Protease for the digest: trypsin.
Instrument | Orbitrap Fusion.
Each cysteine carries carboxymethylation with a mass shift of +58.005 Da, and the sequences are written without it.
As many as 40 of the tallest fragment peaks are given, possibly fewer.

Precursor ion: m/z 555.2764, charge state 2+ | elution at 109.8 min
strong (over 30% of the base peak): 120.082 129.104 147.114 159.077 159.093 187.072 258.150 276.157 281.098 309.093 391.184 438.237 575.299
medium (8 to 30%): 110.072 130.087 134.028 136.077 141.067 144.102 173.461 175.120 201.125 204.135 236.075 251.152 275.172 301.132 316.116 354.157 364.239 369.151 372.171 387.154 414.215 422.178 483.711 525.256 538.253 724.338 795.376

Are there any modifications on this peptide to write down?
The answer is no.

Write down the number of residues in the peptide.
The peptide is 9 residues long.

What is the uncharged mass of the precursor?
That works out to 1108.538 Da: (m/z − 1.00728) × 2.

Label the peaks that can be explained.
imm H 110.072
imm F 120.082
y1-18 129.104
y1-17 130.087
imm Y 136.077
y1 147.114
y2 204.135
IH internal 251.152
y3-17 258.150
y3 275.172
a2 281.098
HY internal 301.132
b2 309.093
IIH internal 364.239
HYA internal 372.171
IHY internal 414.215
b3 422.178
y4 438.237
CIIH internal 525.256
y5 575.299

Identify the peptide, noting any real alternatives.
FCIIHYAGK (very high)